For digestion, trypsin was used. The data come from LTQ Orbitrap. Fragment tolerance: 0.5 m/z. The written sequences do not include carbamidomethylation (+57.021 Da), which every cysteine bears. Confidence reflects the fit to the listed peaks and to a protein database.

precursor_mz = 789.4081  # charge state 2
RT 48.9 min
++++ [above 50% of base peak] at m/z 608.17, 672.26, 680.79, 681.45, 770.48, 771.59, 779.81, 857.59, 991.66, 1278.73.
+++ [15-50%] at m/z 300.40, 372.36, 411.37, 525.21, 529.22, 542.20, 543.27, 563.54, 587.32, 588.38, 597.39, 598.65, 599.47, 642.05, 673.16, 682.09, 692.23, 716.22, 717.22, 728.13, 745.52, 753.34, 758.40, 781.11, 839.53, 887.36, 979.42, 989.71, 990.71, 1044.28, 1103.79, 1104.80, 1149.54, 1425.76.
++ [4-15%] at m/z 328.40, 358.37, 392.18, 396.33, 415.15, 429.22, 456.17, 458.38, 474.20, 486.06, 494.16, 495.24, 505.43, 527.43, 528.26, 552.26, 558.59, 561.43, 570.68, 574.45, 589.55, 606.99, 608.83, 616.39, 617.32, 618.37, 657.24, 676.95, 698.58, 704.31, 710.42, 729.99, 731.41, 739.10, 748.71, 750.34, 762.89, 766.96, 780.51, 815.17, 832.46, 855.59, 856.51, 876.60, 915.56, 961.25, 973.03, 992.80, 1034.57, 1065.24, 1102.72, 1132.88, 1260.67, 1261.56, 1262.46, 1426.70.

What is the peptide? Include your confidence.
SEEQLK[Label:13C(6)]EEGIEFK[Label:13C(6)]
Probability correct: 0.99

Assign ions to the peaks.
300.40 is y2 | 429.22 is y3 | 456.17 is b4-H2O | 474.20 is b4 | 587.32 is b5 | 599.47 is y5 | 681.45 is y11++ | 780.51 is p-H2O++ | 832.46 is b7-H2O | 857.59 is y7 | 979.42 is b8 | 991.66 is y8 | 992.80 is y8 M+1 | 1149.54 is b10 | 1260.67 is b11-H2O | 1261.56 is b11-H2O M+1 | 1278.73 is b11 | 1425.76 is b12 | 1426.70 is b12 M+1